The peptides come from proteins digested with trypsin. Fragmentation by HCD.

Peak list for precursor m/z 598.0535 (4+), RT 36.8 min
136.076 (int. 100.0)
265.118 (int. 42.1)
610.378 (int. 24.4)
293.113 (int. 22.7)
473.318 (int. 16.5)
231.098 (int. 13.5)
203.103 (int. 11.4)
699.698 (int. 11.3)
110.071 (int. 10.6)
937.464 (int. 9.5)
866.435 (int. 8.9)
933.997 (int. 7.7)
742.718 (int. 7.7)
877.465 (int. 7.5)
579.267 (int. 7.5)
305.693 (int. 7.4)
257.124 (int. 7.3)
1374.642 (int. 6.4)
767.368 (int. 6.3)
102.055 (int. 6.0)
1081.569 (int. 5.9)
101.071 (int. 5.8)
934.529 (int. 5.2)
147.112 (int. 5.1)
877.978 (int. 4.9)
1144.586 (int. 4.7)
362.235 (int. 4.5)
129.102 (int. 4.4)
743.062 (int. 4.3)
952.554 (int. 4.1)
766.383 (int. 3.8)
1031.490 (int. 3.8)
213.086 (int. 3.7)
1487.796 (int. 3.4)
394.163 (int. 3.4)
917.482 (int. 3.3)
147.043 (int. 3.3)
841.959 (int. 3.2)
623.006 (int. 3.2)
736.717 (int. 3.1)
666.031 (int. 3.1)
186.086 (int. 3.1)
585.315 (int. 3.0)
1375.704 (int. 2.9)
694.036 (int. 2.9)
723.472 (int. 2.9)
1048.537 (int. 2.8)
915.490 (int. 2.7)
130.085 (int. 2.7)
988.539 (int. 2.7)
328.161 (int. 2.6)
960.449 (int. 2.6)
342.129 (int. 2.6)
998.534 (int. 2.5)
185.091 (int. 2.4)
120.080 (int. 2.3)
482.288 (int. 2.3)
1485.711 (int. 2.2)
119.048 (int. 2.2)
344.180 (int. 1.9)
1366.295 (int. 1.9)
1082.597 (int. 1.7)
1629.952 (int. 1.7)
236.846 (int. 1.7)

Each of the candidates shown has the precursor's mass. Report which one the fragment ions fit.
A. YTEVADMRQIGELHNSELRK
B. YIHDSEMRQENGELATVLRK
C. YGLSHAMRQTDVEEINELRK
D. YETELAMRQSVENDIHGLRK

Which one? D, YETELAMRQSVENDIHGLRK. The b and y ion matches total 6 for A, 2 for B, 2 for C and 17 for D.

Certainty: 99%
Peak annotations: 101.071 Imm-Q | 102.055 Imm-E | 110.071 Imm-H | 129.102 y(1)-18 | 130.085 y(1)-17 | 136.076 Imm-Y | 147.112 y(1) | 203.103 int. ET-28 | 213.086 int. ET-18 | 231.098 int. ET | 265.118 a(2) | 293.113 b(2) | 305.693 y(5)^2 | 344.180 int. TEL | 362.235 y(6)^2 | 394.163 b(3) | 473.318 y(4) | 585.315 y(15)^3 | 610.378 y(5) | 623.006 y(16)^3 | 666.031 y(17)^3 | 699.698 y(18)^3 | 723.472 y(6) | 742.718 y(19)^3 | 767.368 b(13)-18^2 | 877.465 y(15)^2 | 933.997 y(16)^2 | 934.529 y(8)-18 | 998.534 y(17)^2 | 1081.569 y(9)